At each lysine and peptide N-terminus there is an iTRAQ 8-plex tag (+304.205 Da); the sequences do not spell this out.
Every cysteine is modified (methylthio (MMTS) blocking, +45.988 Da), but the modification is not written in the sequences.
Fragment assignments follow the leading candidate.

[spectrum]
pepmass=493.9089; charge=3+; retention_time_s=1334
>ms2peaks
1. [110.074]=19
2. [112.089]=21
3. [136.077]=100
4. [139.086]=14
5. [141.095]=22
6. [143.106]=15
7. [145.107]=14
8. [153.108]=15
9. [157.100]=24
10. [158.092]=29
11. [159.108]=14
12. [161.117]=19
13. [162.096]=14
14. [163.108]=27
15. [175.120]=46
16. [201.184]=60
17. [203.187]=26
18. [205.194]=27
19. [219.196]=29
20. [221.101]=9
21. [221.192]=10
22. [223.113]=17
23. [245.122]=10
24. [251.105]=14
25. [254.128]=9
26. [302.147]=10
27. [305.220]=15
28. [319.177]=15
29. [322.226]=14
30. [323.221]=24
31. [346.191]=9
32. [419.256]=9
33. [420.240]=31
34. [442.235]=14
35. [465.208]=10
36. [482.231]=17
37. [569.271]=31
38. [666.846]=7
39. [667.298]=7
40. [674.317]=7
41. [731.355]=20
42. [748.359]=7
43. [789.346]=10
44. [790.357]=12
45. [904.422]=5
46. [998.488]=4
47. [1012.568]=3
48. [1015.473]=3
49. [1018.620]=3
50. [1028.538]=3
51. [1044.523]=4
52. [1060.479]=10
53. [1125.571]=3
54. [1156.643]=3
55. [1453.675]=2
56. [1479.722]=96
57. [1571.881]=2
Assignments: 175.120 = y1, 319.177 = y3, 482.231 = y4, 569.271 = y5, 789.346 = y7, 1060.479 = y9, 420.240 = b1, 346.191 = b3^2, 998.488 = b6, 158.092 = y1-NH3, 245.122 = y2-NH3, 302.147 = y3-NH3, 465.208 = y4-NH3, 731.355 = b4-NH3, 1479.722 = parent, 136.077 = imm(Y)
Likeliest peptide: DRDGYSYGSR (0.99)
Elemental formula: C55[13C]7H94N19[15N]O22
Theoretical neutral mass: 1478.7057 Da
Mass error: -0.5 ppm
Intensity explained: 44%
Bonds covered: 6 of 9
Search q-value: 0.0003
Source protein: Serine/arginine-rich splicing factor 6 (SRSF6, Q13247)
Protein positions: 76-85
Protein's organism: Homo sapiens
Measured neutral mass: 1478.705 Da

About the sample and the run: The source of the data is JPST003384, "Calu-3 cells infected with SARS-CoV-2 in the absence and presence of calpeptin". The sample was prepared from Homo sapiens. Sample details: strain: Calu-3; material: cells. The protease used was trypsin. Instrument: TripleTOF 5600.